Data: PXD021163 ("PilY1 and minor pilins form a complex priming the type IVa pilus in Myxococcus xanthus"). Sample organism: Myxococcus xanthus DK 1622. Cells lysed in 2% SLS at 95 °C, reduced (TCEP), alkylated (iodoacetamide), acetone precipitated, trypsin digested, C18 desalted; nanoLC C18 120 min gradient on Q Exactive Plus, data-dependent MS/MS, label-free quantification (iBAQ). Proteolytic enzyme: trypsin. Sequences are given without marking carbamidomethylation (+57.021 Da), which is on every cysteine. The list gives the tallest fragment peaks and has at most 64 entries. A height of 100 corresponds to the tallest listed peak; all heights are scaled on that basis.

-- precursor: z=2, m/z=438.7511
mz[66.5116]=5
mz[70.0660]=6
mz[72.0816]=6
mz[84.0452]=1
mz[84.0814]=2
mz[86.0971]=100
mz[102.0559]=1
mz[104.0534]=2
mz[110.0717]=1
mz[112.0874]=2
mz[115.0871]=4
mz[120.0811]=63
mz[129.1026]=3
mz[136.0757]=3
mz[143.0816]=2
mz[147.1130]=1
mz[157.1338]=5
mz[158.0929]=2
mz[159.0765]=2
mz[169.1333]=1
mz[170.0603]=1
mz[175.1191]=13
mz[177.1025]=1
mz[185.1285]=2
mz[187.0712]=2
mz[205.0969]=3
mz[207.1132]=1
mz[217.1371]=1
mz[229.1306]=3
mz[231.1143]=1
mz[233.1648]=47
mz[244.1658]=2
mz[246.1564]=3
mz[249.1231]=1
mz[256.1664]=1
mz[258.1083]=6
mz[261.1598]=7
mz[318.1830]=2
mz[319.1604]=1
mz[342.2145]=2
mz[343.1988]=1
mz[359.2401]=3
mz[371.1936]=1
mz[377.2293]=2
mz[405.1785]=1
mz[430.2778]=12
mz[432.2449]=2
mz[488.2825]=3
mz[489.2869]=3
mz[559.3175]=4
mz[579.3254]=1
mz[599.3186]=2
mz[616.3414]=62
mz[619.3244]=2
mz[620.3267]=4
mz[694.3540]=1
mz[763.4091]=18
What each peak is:
175.1191 y1 +R
246.1564 y2 +A
359.2401 y3 +I
430.2778 y4 +A
559.3175 y5 +E
616.3414 y6 +G
763.4091 y7 +F
261.1598 b2 +LF
318.1830 b3 +G
158.0929 y1-NH3
229.1306 y2-NH3
342.2145 y3-NH3
599.3186 y6-NH3
233.1648 a2
157.1338 internal-AI-CO
159.0765 internal-GE-CO
177.1025 internal-FG-CO
185.1285 internal-AI
187.0712 internal-GE
205.0969 internal-FG
256.1664 internal-AIA
258.1083 internal-GEA
371.1936 internal-GEAI
405.1785 internal-FGEA
84.0452 E-H2O immonium
86.0971 L/I immonium
102.0559 E immonium
112.0874 R-NH3 immonium
120.0811 F immonium
Top hit: LFGEAIAR
Match confidence: confident, 99%
Chemical formula: C40H65N11O11
Theoretical neutral mass: 875.4865 Da
Precursor mass error: +1.3 ppm
Intensity explained: 85%
Backbone bonds with an ion: 7 of 7
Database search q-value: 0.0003
Protein's organism: Myxococcus xanthus